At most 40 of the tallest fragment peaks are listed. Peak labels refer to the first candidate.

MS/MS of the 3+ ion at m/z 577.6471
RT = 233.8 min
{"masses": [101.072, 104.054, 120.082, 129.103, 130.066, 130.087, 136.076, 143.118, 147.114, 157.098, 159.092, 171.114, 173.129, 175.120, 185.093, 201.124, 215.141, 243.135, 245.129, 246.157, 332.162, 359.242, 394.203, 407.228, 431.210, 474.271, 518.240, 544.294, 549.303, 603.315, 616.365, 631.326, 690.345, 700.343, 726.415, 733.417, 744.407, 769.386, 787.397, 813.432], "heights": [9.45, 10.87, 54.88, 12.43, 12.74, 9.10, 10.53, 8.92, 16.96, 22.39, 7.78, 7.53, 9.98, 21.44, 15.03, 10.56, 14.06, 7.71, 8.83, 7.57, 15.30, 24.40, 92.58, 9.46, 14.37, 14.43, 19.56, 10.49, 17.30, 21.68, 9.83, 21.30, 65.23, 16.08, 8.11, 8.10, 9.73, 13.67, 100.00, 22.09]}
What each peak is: 175.120 y1, 246.157 y2, 359.242 y3, 474.271 y4, 603.315 y5, 690.345 y6, 787.397 y7, 394.203 y7(2+), 185.093 b2, 332.162 b3, 518.240 b4, 631.326 b5, 744.407 b6, 769.386 y7-18, 813.432 b7-18, 157.098 a2, 173.129 internal LS-28, 201.124 internal LS, 245.129 internal PF, 431.210 internal PFW, 544.294 internal PFWI, 120.082 immonium F, 159.092 immonium W
Best hit: SPFWILSIPSEDIAR (prob. 99%)
Modifications: none; Elemental formula: C81H123N19O23; Precursor mass error: +9.0 ppm; Intensity explained: 76%; Source protein: tRNA (guanine(10)-N(2))-methyltransferase TRMT11 (TRMT11, Q7Z4G4); Organism: Homo sapiens; Measured neutral mass: 1729.919 Da; Stretches of unproven order: S1-P2, S7-I8

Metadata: Sample species: Homo sapiens. Recorded for this sample: material: cell line; clinical group: cervical cancer; strain: ME180. Protein cleavage by trypsin. Dissociation method: HCD.